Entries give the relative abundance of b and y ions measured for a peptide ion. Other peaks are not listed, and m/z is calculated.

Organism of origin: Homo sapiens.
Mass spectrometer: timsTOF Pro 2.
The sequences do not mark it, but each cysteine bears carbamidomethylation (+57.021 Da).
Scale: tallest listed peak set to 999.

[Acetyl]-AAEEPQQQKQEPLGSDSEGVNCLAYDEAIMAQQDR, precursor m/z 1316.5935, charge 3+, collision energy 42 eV
290.146 389 y(2)
314.135 255 b(3)
418.204 289 y(3)
443.177 377 b(4)
546.263 255 y(4)
617.300 344 y(5)
655.305 777 b(11)^2
668.289 111 b(6)
748.341 511 y(6)
796.347 488 b(7)
861.425 155 y(7)
899.398 633 y(15)^2
924.406 566 b(8)
932.462 122 y(8)
977.443 422 y(17)^2
997.951 511 b(18)^2
1061.504 599 y(9)
1085.481 333 y(19)^2
1176.531 466 y(10)
1180.559 255 b(10)
1215.021 999 y(22)^2
1269.574 111 b(23)^2
1271.563 244 y(23)^2
1305.093 477 b(24)^2
1309.602 466 b(11)
1320.089 300 y(24)^2
1339.595 278 y(11)
1384.611 422 y(25)^2
1386.625 222 b(25)^2
1410.632 400 y(12)
1444.138 122 b(26)^2
1508.659 111 b(27)^2
1512.687 122 y(27)^2
1519.739 122 b(13)
1523.716 122 y(13)
1544.178 488 b(28)^2
1576.717 533 y(28)^2
1600.720 466 b(29)^2
1640.746 566 y(29)^2
1666.240 599 b(30)^2

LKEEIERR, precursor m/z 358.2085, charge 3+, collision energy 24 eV
175.119 362 y(1)
287.177 878 y(4)^2
331.220 548 y(2)
351.698 483 y(5)^2
416.220 999 y(6)^2
460.263 540 y(3)
480.267 846 y(7)^2
500.271 234 b(4)
573.347 500 y(4)
702.389 169 y(5)
831.432 330 y(6)

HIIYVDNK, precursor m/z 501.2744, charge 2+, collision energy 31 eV
251.150 231 b(2)
261.156 284 y(2)
364.234 305 b(3)
376.183 683 y(3)
475.251 999 y(4)
527.298 536 b(4)
638.314 273 y(5)
741.393 105 b(6)
751.398 810 y(6)
864.483 284 y(7)

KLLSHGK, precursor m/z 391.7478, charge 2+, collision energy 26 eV
341.193 999 y(3)
355.270 239 b(3)
428.225 695 y(4)
541.309 217 y(5)
636.383 478 b(6)
654.393 304 y(6)

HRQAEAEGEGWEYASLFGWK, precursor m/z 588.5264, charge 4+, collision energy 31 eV
347.175 319 b(6)^2
390.214 433 y(3)
411.696 669 b(7)^2
422.226 227 b(3)
486.253 371 y(8)^2
493.263 433 b(4)
504.728 937 b(9)^2
533.239 566 b(10)^2
537.282 546 y(4)
626.279 288 b(11)^2
650.366 258 y(5)
690.800 350 b(12)^2
693.343 237 b(6)
737.398 474 y(6)
971.499 546 y(8)
1251.550 999 b(11)

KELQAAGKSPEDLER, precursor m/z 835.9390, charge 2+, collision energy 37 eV
417.246 174 y(3)
641.362 206 b(6)
758.368 999 y(6)
845.400 365 y(7)
1101.553 856 y(10)

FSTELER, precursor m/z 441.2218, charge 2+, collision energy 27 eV
304.162 555 y(2)
336.155 101 b(3)
417.246 827 y(3)
546.288 797 y(4)
647.336 999 y(5)
734.368 949 y(6)

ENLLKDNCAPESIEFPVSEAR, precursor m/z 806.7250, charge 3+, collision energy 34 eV
244.093 752 b(2)
329.680 504 y(6)^2
357.177 647 b(3)
357.195 200 b(6)^2
375.199 380 y(3)
403.214 390 y(7)^2
414.217 352 b(7)^2
462.231 999 y(4)
470.261 209 b(4)
524.277 390 y(9)^2
529.750 476 b(9)^2
561.299 599 y(5)
578.277 428 b(10)^2
598.356 457 b(5)
632.314 361 y(11)^2
642.798 105 b(11)^2
658.352 809 y(6)
680.841 761 y(12)^2
686.314 619 b(12)^2
713.383 438 b(6)
805.420 200 y(7)
807.377 304 b(14)^2
827.426 371 b(7)
934.463 580 y(8)
974.957 400 y(17)^2
987.456 657 b(8)
1022.488 105 b(18)^2
1047.547 514 y(9)
1058.494 514 b(9)
1088.041 419 y(19)^2
1134.579 124 y(10)
1263.622 466 y(11)
1284.589 95 b(11)
1360.674 390 y(12)
1371.621 105 b(12)
1613.748 295 b(14)

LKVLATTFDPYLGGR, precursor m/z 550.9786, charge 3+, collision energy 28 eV
289.162 401 y(3)
331.685 291 y(6)^2
341.255 330 b(3)
402.246 999 y(4)
454.339 181 b(4)
543.813 385 b(10)^2
565.309 448 y(5)
626.424 87 b(6)
662.362 621 y(6)
710.398 260 b(13)^2
727.471 189 b(7)
777.389 299 y(7)
874.540 94 b(8)
924.457 79 y(8)
989.567 181 b(9)
1025.505 275 y(9)
1086.619 79 b(10)
1126.553 205 y(10)

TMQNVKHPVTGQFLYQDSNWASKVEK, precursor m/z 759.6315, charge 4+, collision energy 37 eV
276.155 512 y(2)
361.154 304 b(3)
375.224 168 y(3)
424.237 695 y(7)^2
475.197 488 b(4)
481.259 280 y(8)^2
503.319 200 y(4)
518.274 400 b(9)^2
524.775 296 y(9)^2
574.265 288 b(5)
590.351 344 y(5)
597.308 304 b(11)^2
646.318 208 y(11)^2
661.338 464 b(12)^2
661.388 999 y(6)
727.849 519 y(12)^2
734.872 743 b(13)^2
784.391 567 y(13)^2
791.414 703 b(14)^2
847.467 272 y(7)
872.946 336 b(15)^2
950.465 384 y(16)^2
961.510 80 y(8)
1000.989 176 y(17)^2
1035.540 519 b(9)
1048.542 496 y(9)
1095.026 168 b(19)^2
1099.050 471 y(19)^2
1136.588 256 b(10)
1163.569 104 y(10)
1291.628 88 y(11)
1321.668 168 b(12)
1454.691 80 y(12)
1567.775 104 y(13)